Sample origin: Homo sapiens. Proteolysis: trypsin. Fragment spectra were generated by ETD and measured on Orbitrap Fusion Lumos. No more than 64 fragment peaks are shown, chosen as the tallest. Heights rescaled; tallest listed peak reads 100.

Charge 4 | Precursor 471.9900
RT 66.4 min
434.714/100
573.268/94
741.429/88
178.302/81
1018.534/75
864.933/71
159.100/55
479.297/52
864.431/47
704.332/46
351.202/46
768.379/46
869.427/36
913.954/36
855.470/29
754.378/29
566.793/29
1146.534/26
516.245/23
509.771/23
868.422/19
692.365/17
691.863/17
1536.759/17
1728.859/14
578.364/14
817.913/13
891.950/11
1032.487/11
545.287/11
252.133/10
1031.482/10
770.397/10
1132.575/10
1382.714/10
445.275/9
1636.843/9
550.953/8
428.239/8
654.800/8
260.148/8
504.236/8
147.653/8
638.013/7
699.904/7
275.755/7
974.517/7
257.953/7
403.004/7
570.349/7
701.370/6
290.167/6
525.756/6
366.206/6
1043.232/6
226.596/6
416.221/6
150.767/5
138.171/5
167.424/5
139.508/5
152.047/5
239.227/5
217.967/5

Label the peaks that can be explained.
{"z(7)^2+": 434.714, "z(9)^2+": 573.268, "c(6)": 741.429, "c(8)": 1018.534, "c(14)^2+ iso1": 864.933, "z(1)": 159.100, "c(4)": 479.297, "c(14)^2+": 864.431, "z(11)^2+": 704.332, "c(3)": 351.202, "z(12)^2+": 768.379, "z(7)+H": 869.427, "c(7)": 855.470, "z(6)": 754.378, "c(9)^2+": 566.793, "z(9)+H": 1146.534, "z(8)^2+": 516.245, "c(8)^2+": 509.771, "z(7)": 868.422, "c(11)^2+ iso1": 692.365, "c(11)^2+": 691.863, "z(12)+H": 1536.759, "c(5)": 578.364, "z(13)^2+": 817.913, "z(8)+H": 1032.487, "c(2)": 252.133, "z(8)": 1031.482, "y(6)": 770.397, "c(9)": 1132.575, "c(11)": 1382.714, "c(7)^2+": 428.239, "z(10)^2+": 654.800, "z(2)": 260.148, "z(4)": 504.236}

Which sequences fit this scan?
SFVKVYNYNHLM(+15.99)PTR
Confidence: 0.98
Not ruled out: none close